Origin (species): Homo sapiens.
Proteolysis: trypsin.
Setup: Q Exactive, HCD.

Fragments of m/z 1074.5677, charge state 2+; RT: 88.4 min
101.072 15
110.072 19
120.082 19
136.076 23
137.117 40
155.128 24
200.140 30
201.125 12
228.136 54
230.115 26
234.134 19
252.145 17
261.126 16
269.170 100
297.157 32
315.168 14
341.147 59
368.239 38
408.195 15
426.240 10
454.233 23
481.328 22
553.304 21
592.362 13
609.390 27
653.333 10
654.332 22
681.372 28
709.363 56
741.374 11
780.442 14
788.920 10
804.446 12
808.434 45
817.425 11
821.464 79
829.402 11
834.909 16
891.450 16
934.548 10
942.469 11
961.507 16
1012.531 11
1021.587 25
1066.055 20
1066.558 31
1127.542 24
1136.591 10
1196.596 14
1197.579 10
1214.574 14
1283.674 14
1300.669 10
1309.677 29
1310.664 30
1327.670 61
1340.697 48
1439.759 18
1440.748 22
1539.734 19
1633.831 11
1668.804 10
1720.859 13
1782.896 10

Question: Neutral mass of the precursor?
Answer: 2147.121 Da, which is the difference m/z − 1.00728 multiplied by 2.

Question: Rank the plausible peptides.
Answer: NLSLSGHVGFDSLPDQLVNK[+8.0142], almost certain

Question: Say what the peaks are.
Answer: immonium Q (101.07), immonium H (110.07), immonium F (120.08), y1-H2O (137.12), y1 (155.13), a2 (200.14), LS internal (201.13), b2 (228.14), y2-NH3 (252.15), y2 (269.17), b3-H2O (297.16), b3 (315.17), PDQ internal (341.15), y3 (368.24), LPDQ internal (454.23), y4 (481.33), y5-NH3 (592.36), y5 (609.39), a7 (681.37), b7 (709.36), a8 (780.44), y14 2+ (788.92), y7-NH3 (804.45), b8 (808.43), y15 2+ (817.43), y7 (821.46), y8 (934.55), b10 (1012.53), y9 (1021.59), parent-NH3 2+ (1066.06), parent-NH3 2+ isotope (1066.56), b11 (1127.54), y10 (1136.59), b12 (1214.57), y11 (1283.67), b13-H2O (1309.68), b13 (1327.67), y12 (1340.70), y13 (1439.76), b15 (1539.73), y15 (1633.83), y16 (1720.86)

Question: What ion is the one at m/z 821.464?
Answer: The ion observed at m/z 821.464 is y7. It represents the last 7 residues (PDQLVNK), charge 1+.

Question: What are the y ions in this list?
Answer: y1, y2, y3, y4, y5, y7, y8, y9, y10, y11, y12, y13, y14, y15 and y16.

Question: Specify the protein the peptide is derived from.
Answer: Septin-11 (SEPTIN11, Q9NVA2), residues 15 to 34.

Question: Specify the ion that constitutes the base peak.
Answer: At m/z 269.170: y2, corresponding to the last 2 residues (NK), charge 1+.